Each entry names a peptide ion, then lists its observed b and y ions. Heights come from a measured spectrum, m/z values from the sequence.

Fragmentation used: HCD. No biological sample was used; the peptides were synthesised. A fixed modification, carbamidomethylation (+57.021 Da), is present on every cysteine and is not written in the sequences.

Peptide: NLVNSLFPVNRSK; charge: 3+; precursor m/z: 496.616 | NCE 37
[147.1128,4] y1
[228.1343,13] b2
[234.1448,1] y2
[327.2027,8] b3
[350.7086,19] y6(2+)
[390.2459,2] y3
[424.2429,7] y7(2+)
[504.2889,11] y4
[524.3009,2] y9(2+)
[528.2776,3] b5
[581.3224,2] y10(2+)
[603.3573,12] y5
[700.4100,100] y6
[847.4785,31] y7
[960.5625,6] y8
[1047.5946,6] y9
[1161.6375,2] y10

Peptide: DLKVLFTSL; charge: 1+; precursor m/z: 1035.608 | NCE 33
[219.1339,4] y2
[229.1183,9] b2
[320.1816,6] y3
[357.2133,33] b3
[456.2816,100] b4
[569.3657,42] b5
[716.4341,18] b6
[807.4974,7] y7
[817.4818,8] b7

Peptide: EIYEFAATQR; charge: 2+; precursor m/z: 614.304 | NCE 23
[175.1190,5] y1
[243.1339,34] b2
[303.1775,9] y2
[347.1876,2] y6(2+)
[404.2252,29] y3
[406.1973,11] b3
[411.7089,3] y7(2+)
[475.2623,51] y4
[493.2405,36] y8(2+)
[535.2399,17] b4
[546.2994,77] y5
[549.7825,4] y9(2+)
[682.3083,6] b5
[693.3679,100] y6
[753.3454,8] b6
[822.4105,51] y7
[824.3825,4] b7
[985.4738,97] y8

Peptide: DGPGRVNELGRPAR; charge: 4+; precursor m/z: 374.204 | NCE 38
[172.1080,16] y3(2+)
[173.0557,10] b2
[175.1190,55] y1
[246.1561,8] y2
[250.1586,3] y4(2+)
[278.6693,21] y5(2+)
[335.2114,47] y6(2+)
[343.2088,57] y3
[389.8950,4] y10(3+)
[399.7327,13] y7(2+)
[408.9022,100] y11(3+)
[441.2531,29] y12(3+)
[456.7541,25] y8(2+)
[460.2603,6] y13(3+)
[506.2883,27] y9(2+)

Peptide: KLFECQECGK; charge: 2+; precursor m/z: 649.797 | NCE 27
[147.1128,6] y1
[204.1343,16] y2
[242.1863,19] b2
[364.1649,26] y3
[389.2547,10] b3
[493.2075,10] y4
[518.2973,9] b4
[529.2075,6] y8(2+)
[585.7495,5] y9(2+)
[621.2661,9] y5
[678.3279,4] b5
[781.2968,31] y6
[806.3865,5] b6
[910.3394,31] y7
[935.4291,14] b7
[1057.4077,100] y8
[1095.4598,9] b8
[1152.4812,8] b9
[1170.4918,50] y9

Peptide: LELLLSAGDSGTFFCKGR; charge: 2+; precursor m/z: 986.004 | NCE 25
[175.1190,8] y1
[232.1404,10] y2
[243.1339,28] b2
[356.2180,67] b3
[469.3021,44] b4
[520.2661,5] y4
[582.3861,10] b5
[667.3344,7] y5
[669.4182,7] b6
[695.3145,22] y13(2+)
[751.8564,27] y14(2+)
[808.3985,35] y15(2+)
[864.9406,45] y16(2+)
[912.5037,6] b9
[929.4618,23] y17(2+)
[972.4720,18] y8
[1059.5040,54] y9
[1174.5310,7] y10
[1231.5525,84] y11
[1302.5896,42] y12
[1389.6216,100] y13
[1502.7057,37] y14
[1615.7897,7] y15

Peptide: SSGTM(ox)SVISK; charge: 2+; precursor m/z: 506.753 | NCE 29
[147.1128,51] y1
[175.0713,63] b2
[234.1448,79] y2
[333.1405,6] b4
[340.6860,6] y6(2+)
[347.2289,36] y3
[391.2098,18] y7(2+)
[419.7206,35] y8(2+)
[446.2973,8] y4
[463.2366,25] y9(2+)
[533.3293,35] y5
[680.3647,60] y6
[781.4124,25] y7
[838.4339,100] y8

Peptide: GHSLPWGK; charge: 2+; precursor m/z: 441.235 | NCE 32
[147.1128,17] y1
[195.0876,97] b2
[204.1343,46] y2
[282.1197,28] b3
[390.2136,20] y3
[395.2037,13] b4
[412.7243,15] y7(2+)
[487.2664,100] y4
[492.2565,3] b5
[600.3504,12] y5
[678.3358,1] b6
[687.3824,34] y6
[735.3573,2] b7

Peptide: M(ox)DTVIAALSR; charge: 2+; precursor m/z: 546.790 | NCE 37
[175.1190,18] y1
[262.1510,8] y2
[263.0696,63] b2
[364.1173,19] b3
[375.2350,8] y3
[446.2722,23] y4
[463.1857,3] b4
[517.3093,76] y5
[630.3933,100] y6
[729.4617,57] y7
[830.5094,36] y8
[945.5364,15] y9

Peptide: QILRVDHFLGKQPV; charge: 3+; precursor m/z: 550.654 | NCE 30
[118.0863,5] y1
[215.1390,100] y2
[242.1499,5] b2
[343.1976,4] y3
[363.2189,1] b6(2+)
[431.7483,28] b7(2+)
[463.2664,5] y8(2+)
[471.2926,2] y4
[505.2825,20] b8(2+)
[528.3140,13] y5
[561.8246,7] b9(2+)
[590.3353,7] b10(2+)
[641.3981,10] y6
[654.3828,19] b11(2+)
[704.9066,8] y12(2+)
[718.4120,44] b12(2+)
[725.4304,19] b6
[761.4487,2] y13(2+)
[788.4665,4] y7
[862.4894,15] b7
[925.5254,2] y8
[1009.5578,2] b8
[1122.6418,2] b9

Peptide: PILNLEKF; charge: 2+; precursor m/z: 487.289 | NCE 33
[166.0863,32] y1
[211.1441,100] b2
[294.1812,80] y2
[324.2282,21] b3
[423.2238,24] y3
[438.2711,47] b4
[536.3079,18] y4
[551.3552,25] b5
[650.3508,33] y5
[680.3978,14] b6
[763.4349,94] y6
[808.4927,2] b7
[876.5189,37] y7

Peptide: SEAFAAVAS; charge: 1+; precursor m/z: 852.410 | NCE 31
[177.0870,10] y2
[217.0819,36] b2
[288.1190,100] b3
[435.1874,20] b4
[506.2245,36] b5
[577.2617,65] b6
[676.3301,10] b7

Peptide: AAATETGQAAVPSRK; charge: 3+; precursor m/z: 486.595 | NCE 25
[143.0815,34] b2
[214.1186,9] b3
[244.1530,6] y4(2+)
[293.6872,2] y5(2+)
[315.1663,3] b4
[364.7243,1] y7(2+)
[457.2643,4] y9(2+)
[487.2987,46] y4
[507.7882,20] y10(2+)
[572.3094,32] y11(2+)
[586.3671,8] y5
[622.8333,57] y12(2+)
[656.3362,3] b14(2+)
[657.4042,8] y6
[658.3519,100] y13(2+)
[693.8704,11] y14(2+)
[728.4413,6] y7
[730.3366,3] b8
[801.3737,2] b9
[856.4999,1] y8
[872.4108,2] b10
[913.5214,2] y9
[1014.5691,1] y10

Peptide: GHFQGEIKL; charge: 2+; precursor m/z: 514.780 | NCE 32
[132.1019,16] y1
[195.0876,100] b2
[260.1969,48] y2
[342.1561,35] b3
[373.2809,13] y3
[470.2146,17] b4
[486.2691,7] y8(2+)
[527.2361,10] b5
[559.3450,10] y5
[656.2787,69] b6
[687.4036,8] y6
[769.3628,40] b7
[834.4720,41] y7